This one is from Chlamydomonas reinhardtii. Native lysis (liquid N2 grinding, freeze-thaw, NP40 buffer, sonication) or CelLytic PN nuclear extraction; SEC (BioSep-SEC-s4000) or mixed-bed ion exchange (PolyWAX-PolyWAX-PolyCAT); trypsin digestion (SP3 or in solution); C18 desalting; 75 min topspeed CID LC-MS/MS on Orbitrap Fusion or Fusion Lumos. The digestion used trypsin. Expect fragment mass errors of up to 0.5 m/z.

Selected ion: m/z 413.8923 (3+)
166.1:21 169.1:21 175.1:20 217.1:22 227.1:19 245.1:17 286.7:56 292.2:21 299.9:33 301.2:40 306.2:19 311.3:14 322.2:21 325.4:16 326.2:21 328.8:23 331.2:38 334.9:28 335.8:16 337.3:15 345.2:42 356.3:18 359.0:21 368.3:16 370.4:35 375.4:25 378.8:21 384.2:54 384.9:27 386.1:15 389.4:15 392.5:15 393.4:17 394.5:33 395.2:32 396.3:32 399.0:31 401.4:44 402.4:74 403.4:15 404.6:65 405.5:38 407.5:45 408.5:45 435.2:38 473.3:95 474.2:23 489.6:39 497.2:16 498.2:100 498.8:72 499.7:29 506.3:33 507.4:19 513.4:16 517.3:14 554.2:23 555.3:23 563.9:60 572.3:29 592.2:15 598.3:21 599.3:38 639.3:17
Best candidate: LMAHSVQGAAVR
Match confidence: very strong, 98%
Modified residues: none
Formula: C52H90N18O15S
Theoretical neutral mass: 1238.6554 Da
Error: -0.2 ppm
Bond coverage: 7 of 11
Residues whose order the peaks leave open: A3-H4, S5-V6, G8-A9, A10-V11
Peak identities:
* 175.1 = y1
* 217.1 = a2
* 227.1 = b2-H2O or b4 2+
* 245.1 = b2
* 301.2 = y6 2+
* 345.2 = y3
* 384.2 = b7 2+
* 394.5 = y8 2+
* 473.3 = y5
* 474.2 = y5 isotope
* 498.2 = y10 2+
* 563.9 = y11 2+
* 639.3 = b6